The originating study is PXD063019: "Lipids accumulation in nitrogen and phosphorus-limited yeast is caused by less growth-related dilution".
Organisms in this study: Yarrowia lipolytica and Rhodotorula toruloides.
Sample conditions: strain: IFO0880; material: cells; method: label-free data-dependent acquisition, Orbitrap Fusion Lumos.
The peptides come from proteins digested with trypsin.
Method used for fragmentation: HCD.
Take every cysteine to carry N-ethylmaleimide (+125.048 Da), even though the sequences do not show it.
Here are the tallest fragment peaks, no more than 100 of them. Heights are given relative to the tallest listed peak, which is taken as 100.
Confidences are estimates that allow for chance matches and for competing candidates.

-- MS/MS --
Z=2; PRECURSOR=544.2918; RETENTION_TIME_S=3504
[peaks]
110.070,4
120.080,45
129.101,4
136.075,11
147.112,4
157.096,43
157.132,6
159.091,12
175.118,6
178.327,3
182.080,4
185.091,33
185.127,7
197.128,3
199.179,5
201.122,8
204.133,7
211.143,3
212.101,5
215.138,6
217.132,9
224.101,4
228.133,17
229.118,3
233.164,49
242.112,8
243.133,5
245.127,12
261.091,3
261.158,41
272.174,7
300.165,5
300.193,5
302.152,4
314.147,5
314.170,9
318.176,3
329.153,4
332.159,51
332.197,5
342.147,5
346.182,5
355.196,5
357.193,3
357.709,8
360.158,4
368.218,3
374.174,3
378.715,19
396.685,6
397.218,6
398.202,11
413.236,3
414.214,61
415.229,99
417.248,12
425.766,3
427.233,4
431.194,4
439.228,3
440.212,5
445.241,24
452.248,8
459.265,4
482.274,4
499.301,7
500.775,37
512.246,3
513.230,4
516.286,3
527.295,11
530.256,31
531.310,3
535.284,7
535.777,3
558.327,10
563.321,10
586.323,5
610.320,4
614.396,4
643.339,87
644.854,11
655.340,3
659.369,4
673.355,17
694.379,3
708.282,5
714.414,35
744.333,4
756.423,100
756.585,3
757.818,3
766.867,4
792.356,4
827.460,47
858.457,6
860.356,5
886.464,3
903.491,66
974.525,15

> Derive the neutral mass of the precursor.
1086.569 Da, where the mass equals 2 times (m/z − 1.00728).

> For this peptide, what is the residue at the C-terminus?
The residue is lysine (K).

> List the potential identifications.
SPFLLDPNGK
Probability: 99%
Lower-ranked matches: none in contention

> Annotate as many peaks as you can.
{"120.080": "immonium F", "129.101": "y1-18", "147.112": "y1", "157.096": "a2", "185.091": "b2", "201.122": "LD-28 internal", "204.133": "y2", "212.101": "PN internal", "217.132": "PF-28 internal", "229.118": "LD internal", "233.164": "FL-28 internal", "245.127": "PF internal", "261.158": "FL internal", "300.165": "y3-18", "314.147": "b3-18", "318.176": "y3", "332.159": "b3", "378.715": "y7(2+)", "397.218": "y4-18", "398.202": "y4-17", "415.229": "y4", "417.248": "a4", "427.233": "b4-18", "440.212": "LDPN internal", "445.241": "b4", "452.248": "y8(2+)", "500.775": "y9(2+)", "512.246": "y5-18", "513.230": "y5-17", "530.256": "y5", "535.284": "precursor-18(2+)", "535.777": "precursor-17(2+)", "558.327": "b5", "586.323": "PFLLD internal", "643.339": "y6", "655.340": "b6-18", "673.355": "b6", "756.423": "y7", "886.464": "y8-17", "903.491": "y8"}

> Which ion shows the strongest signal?
You are looking at y7 at m/z 756.423, which corresponds to the last 7 residues (LLDPNGK), charge 1+.

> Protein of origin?
P-loop containing nucleoside triphosphate hydrolase protein (FGENESH: predicted gene_2.371, A0A0K3CDV6, Rhodotorula toruloides), residues 732 to 741; the same sequence is also encoded elsewhere (other genes: 1).

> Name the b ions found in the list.
b2, b3, b4, b5 and b6.

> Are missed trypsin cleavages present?
Missed sites: 0.